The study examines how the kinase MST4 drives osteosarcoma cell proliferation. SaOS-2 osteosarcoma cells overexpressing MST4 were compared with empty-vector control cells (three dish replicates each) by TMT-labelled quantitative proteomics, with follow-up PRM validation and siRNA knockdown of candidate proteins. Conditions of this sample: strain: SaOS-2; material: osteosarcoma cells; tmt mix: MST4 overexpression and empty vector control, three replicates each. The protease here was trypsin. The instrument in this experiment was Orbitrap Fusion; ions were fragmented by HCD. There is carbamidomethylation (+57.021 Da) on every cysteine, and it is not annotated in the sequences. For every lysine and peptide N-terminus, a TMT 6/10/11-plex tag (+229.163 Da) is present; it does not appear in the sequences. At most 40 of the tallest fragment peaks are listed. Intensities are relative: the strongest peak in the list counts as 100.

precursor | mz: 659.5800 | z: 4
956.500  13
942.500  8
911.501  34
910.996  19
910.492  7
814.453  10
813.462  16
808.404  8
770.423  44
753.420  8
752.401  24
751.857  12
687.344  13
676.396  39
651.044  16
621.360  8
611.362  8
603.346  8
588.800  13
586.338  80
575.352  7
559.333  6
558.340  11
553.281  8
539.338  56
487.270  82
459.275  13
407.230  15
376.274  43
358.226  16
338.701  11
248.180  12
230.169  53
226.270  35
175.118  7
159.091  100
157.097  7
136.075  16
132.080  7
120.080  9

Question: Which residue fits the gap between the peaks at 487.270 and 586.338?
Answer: The two peaks differ by 99.068; this matches valine (V), residue mass 99.068.

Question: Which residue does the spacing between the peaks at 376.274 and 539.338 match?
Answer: Between the peaks lies a gap of 163.064, matching tyrosine (Y), for which the residue mass is 163.063.

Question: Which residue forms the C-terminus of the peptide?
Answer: It is lysine (K).

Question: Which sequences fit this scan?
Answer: QEVPSWLENM[Oxidation]AYEHHYK
Confidence in the match: 99%

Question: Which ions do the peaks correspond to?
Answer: 136.075 (immonium Y) | 159.091 (immonium W) | 230.169 (whole tag) | 338.701 (y3++) | 358.226 (b1) | 376.274 (y1) | 407.230 (y4++) | 459.275 (a2) | 487.270 (b2) | 539.338 (y2) | 553.281 (y6++) | 558.340 (a3) | 586.338 (b3) | 588.800 (y7++) | 676.396 (y3) | 770.423 (b5) | 813.462 (y4) | 942.500 (y5) | 956.500 (b6)